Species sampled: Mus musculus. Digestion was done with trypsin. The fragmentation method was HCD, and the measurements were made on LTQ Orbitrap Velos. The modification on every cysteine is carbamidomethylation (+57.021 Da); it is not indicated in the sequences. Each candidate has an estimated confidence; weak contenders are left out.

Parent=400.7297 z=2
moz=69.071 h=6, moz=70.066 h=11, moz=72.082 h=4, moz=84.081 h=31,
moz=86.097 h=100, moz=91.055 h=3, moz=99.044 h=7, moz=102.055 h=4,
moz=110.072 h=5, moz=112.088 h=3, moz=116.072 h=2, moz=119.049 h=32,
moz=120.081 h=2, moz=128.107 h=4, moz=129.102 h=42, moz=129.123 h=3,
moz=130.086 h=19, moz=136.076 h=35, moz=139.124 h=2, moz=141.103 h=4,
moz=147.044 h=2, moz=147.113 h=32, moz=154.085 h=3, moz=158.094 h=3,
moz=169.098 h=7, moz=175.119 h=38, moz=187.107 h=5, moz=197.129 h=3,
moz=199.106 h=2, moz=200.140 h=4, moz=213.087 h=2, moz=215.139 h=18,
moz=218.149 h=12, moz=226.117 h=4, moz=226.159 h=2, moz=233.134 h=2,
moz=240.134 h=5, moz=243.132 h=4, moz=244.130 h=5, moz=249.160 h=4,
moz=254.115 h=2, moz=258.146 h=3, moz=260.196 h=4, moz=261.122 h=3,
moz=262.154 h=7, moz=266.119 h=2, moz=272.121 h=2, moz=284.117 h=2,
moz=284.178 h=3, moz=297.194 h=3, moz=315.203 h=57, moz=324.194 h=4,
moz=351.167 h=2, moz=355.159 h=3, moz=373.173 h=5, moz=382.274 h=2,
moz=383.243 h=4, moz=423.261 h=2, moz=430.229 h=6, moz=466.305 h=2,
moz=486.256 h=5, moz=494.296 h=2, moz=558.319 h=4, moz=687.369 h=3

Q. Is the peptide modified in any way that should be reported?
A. No reportable modification.

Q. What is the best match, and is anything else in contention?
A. IEKDPAK
Match confidence: firm

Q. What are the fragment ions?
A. L/I immonium 86.097; y3 315.203; y1-H2O 129.102; y1 147.113; K-NH3 immonium 84.081; y1-NH3 130.086; a2 215.139; y2 218.149; P immonium 70.066; int. PA 169.098; y4 430.229; int. EKD 373.173; b4 486.256; int. EK-H2O 240.134; int. KD 244.130; int. PA-CO 141.103; b2 243.132; y5 558.319; E immonium 102.055; y2-H2O 200.140; int. EKD-H2O 355.159; y6 687.369; y3-H2O 297.194; int. EK 258.146; int. DP 213.087

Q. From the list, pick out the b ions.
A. b2 and b4.